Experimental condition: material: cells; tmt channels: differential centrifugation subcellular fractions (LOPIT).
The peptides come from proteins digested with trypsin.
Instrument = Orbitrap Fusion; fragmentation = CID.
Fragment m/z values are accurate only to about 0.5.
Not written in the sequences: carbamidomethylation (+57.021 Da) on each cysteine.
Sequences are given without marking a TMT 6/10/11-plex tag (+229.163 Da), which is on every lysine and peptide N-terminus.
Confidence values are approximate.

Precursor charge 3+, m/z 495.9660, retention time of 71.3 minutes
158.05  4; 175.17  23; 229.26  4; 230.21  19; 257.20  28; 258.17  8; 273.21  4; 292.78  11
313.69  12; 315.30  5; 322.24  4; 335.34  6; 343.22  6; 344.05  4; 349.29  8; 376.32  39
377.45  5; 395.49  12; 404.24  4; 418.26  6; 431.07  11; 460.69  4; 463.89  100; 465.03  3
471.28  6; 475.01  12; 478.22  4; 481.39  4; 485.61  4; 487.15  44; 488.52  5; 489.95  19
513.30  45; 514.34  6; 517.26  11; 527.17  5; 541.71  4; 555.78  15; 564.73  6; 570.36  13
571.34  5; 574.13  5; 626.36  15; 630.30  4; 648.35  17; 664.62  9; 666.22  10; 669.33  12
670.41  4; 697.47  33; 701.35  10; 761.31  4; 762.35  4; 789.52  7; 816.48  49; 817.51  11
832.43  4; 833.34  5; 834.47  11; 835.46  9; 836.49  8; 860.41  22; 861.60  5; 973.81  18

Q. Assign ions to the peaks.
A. 376.32 y1, 513.30 y2, 257.20 y2++, 626.36 y3, 313.69 y3++, 789.52 y4, 395.49 y4++, 292.78 b3++, 697.47 b4, 349.29 b4++, 860.41 b5, 431.07 b5++, 555.78 b7++, 487.15 b2 or b6++, 489.95 prec-H2O+++, 377.45 y1 M+1, 514.34 y2 M+1, 861.60 b5 M+1

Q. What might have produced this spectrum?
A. EQPLYLHK, 99%

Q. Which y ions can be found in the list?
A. y1, y2, y3 and y4.